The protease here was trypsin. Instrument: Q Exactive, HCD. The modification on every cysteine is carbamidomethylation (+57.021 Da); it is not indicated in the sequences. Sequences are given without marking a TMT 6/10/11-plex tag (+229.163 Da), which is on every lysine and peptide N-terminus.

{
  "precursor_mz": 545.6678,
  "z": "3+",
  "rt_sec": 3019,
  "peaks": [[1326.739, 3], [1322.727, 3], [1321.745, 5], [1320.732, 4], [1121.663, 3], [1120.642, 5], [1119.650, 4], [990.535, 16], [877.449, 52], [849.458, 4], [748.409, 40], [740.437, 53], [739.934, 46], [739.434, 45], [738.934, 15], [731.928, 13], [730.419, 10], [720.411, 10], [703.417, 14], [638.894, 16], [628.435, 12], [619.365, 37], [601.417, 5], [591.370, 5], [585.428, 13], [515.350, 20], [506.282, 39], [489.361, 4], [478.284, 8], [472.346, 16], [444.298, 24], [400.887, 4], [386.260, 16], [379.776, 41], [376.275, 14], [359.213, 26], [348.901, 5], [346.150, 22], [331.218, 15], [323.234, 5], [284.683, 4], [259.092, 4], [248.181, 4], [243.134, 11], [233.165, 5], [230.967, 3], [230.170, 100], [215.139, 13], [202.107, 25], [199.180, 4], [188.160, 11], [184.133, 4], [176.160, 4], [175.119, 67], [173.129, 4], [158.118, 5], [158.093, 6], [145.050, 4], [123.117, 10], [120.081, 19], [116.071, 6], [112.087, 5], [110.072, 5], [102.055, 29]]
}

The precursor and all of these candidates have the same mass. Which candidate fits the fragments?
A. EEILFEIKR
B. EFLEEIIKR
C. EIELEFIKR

Candidate B. Matches (b and y ions) = 5 for A, 11 for B and 5 for C.

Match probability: 0.99
Matched peaks: intact tag (230.170), y1 (175.119), b5 (877.449), y4^2 (379.776), b4 (748.409), b2 (506.282), b3 (619.365), E immonium (102.055), b1 (359.213), y5^2 (444.298), y2-NH3 (515.350), F immonium (120.081), b6 (990.535), y8^2 (638.894), a1 (331.218), internal-LE-CO (215.139), y3-NH3 (628.435), internal-LE (243.134), a4 (720.411), a2 (478.284), y1-NH3 (158.093), a3 (591.370), R-NH3 immonium (112.087), y3^2 (323.234), internal-EE (259.092), a5 (849.458)